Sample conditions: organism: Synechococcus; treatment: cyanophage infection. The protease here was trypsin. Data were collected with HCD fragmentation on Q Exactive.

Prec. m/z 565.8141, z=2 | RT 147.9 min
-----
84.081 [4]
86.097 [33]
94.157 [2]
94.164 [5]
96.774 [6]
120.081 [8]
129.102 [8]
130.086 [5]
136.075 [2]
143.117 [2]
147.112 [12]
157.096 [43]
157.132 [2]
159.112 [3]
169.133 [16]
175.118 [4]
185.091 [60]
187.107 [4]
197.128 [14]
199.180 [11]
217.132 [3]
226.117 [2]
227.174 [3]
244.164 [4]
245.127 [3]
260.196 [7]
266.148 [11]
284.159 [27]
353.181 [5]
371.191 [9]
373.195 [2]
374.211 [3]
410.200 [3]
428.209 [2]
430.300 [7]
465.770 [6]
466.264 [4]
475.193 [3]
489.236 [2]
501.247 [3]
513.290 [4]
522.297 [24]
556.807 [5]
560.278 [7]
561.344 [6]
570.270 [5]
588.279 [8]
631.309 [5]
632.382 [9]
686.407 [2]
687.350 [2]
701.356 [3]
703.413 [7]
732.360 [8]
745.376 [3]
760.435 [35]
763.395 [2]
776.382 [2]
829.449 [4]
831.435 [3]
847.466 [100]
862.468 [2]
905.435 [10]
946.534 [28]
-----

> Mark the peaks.
84.081 [Imm-K-NH3], 86.097 [Imm-L/I], 129.102 [y1-H2O], 130.086 [y1-NH3], 147.112 [y1], 157.096 [a2], 159.112 [internal VS-CO], 169.133 [internal PV-CO], 185.091 [b2], 187.107 [internal VS], 197.128 [internal PV], 199.180 [internal LI-CO], 227.174 [internal LI], 260.196 [y2], 266.148 [b3-H2O], 284.159 [b3], 353.181 [b4-H2O], 371.191 [b4], 410.200 [b5-H2O], 428.209 [b5], 430.300 [y4], 513.290 [y11-H2O²⁺], 522.297 [y11²⁺], 556.807 [precursor-H2O²⁺], 561.344 [y5], 632.382 [y6], 703.413 [y7], 760.435 [y8], 829.449 [y9-H2O], 847.466 [y9], 946.534 [y10]

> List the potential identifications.
SPVSGAAMGLIK (prob. 0.99)
Likely interfering peptide: M(+15.99)KSVVTTVVTAADAAGR (3+), giving 175.118 [y1], 374.211 [y4], 489.236 [y5], 560.278 [y6], 631.309 [y7], 732.360 [y8], 763.395 [b7], 862.468 [b8]